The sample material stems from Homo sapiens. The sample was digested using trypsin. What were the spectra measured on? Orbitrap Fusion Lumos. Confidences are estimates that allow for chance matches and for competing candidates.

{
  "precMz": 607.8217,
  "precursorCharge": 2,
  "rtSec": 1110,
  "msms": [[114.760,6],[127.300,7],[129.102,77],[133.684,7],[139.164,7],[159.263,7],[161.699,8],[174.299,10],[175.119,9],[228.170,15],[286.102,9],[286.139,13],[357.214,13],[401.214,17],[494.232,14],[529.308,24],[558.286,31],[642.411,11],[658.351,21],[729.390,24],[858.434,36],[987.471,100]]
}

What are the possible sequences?
1. VKEEAEKPER - 99%

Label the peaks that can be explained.
y8 at 987.471; y7 at 858.434; y9(2+) at 558.286; y6 at 729.390; y4 at 529.308; y5 at 658.351; y3 at 401.214; b2 at 228.170; b3 at 357.214; y1 at 175.119

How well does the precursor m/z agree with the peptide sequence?
Computed m/z 607.8224, giving -1.2 ppm error.